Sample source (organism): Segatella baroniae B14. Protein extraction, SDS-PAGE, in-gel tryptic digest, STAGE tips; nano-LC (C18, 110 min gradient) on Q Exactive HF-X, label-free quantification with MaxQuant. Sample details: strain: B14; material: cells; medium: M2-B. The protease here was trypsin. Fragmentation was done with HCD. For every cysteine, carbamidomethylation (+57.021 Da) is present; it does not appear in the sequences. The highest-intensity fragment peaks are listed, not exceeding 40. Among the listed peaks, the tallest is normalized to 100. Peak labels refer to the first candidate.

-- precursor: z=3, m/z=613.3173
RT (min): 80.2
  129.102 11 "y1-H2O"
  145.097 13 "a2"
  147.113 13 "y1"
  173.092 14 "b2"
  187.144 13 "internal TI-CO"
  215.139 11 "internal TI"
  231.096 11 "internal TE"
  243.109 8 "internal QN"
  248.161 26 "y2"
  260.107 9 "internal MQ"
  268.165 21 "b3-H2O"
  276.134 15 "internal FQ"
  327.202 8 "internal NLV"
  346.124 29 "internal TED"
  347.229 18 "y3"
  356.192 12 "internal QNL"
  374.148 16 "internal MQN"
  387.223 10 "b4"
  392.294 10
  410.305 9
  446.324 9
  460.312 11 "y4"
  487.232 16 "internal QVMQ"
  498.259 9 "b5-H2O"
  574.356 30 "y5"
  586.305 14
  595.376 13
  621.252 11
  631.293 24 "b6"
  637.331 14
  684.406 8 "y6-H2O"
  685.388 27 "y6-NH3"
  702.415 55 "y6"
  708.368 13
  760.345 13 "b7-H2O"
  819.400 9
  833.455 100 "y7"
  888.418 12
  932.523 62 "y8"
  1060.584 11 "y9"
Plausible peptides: {"ATITEDFQVMQNLVTK": "very high"}
PTMs: none
Formula: C80H132N20O27S
Theoretical neutral mass: 1836.9292 Da
Explained intensity: 85%
Bonds covered: 12 of 15
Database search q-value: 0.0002
Source protein: Peptidyl-prolyl cis-trans isomerase family protein (PBR_2815, D8DZV4)
Organism: Segatella baroniae
Stretches of unproven order: A1-T2, I3-T4, E5-D6